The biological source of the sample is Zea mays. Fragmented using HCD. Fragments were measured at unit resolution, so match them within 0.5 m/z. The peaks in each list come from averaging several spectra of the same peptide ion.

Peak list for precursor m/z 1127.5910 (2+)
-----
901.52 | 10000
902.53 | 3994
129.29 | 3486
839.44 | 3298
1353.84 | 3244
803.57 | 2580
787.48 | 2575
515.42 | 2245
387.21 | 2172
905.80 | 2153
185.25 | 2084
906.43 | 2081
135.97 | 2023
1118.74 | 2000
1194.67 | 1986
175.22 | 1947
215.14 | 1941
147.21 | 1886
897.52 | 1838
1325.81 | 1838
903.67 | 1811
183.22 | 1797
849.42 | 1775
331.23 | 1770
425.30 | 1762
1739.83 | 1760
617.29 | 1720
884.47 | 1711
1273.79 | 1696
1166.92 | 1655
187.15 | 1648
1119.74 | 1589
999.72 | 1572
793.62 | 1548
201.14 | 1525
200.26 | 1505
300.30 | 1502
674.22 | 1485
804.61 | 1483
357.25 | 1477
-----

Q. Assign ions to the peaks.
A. 147.21 -> y1 +K | 331.23 -> y3 +LA | 515.42 -> y5 +AL | 1353.84 -> y13 | 387.21 -> b3 +RDD | 787.48 -> b7 | 901.52 -> b8 +N | 1194.67 -> b11 +PPV | 1325.81 -> b12 +M | 1739.83 -> b16 | 200.26 -> y2-18 | 201.14 -> y2-17 | 884.47 -> b8-17 | 129.29 -> a1 | 1118.74 -> prec-18^2 | 902.53 -> b8 M+1

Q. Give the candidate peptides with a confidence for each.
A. RDDLSSLNPPVMEGLDALLAK (99%)